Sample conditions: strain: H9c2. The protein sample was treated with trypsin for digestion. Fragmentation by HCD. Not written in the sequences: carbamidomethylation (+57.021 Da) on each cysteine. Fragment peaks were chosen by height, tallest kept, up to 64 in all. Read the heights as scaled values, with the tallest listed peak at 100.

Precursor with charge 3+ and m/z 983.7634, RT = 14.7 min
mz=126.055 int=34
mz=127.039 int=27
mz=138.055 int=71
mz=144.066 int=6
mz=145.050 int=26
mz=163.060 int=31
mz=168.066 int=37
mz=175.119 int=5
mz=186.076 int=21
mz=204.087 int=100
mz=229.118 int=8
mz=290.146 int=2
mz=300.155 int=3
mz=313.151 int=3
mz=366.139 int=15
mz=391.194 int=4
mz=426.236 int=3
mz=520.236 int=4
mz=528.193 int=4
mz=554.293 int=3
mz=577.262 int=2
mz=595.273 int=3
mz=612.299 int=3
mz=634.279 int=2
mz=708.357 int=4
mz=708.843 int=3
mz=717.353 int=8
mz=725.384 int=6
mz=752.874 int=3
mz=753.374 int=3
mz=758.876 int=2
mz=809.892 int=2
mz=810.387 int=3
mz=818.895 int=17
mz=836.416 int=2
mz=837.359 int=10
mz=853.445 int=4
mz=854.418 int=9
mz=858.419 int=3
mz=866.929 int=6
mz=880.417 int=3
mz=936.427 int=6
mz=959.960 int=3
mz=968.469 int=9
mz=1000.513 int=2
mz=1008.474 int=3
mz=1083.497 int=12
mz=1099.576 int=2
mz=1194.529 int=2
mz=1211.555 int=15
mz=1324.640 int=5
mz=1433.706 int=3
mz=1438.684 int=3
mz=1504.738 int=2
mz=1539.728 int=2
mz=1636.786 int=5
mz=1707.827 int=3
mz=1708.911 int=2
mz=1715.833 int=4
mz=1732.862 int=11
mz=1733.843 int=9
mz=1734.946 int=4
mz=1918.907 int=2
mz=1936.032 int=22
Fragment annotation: 138.055 HexNAc fragment oxonium, 144.066 HexNAc fragment oxonium, 168.066 HexNAc-2H2O oxonium, 175.119 y1, 186.076 HexNAc-H2O oxonium, 204.087 HexNAc oxonium, 229.118 b2, 290.146 y2, 300.155 b3, 313.151 PTN internal, 366.139 HexHexNAc oxonium, 391.194 y3, 426.236 PTNL internal, 520.236 y4, 528.193 Hex2HexNAc oxonium, 554.293 PTNLQ internal, 595.273 b6-NH3, 612.299 b6, 634.279 y5, 708.357 b7-NH3, 708.843 y12-NH3²⁺, 717.353 y12²⁺, 725.384 b7, 752.874 y13²⁺, 753.374 y13²⁺ M+1, 810.387 y14²⁺, 836.416 b8-NH3, 853.445 b8, 866.929 Y0²⁺, 880.417 y7, 968.469 Y1²⁺, 1000.513 b9, 1008.474 y8, 1099.576 b10, 1433.706 y12, 1504.738 y13, 1732.862 Y0
First choice: LDAPTNLQFVN[Glycan:HexNAc2Hex5]ETDR (90%)
PTMs: an N-glycan of composition HexNAc2Hex5 on N11
Theoretical neutral mass: 2948.2656 Da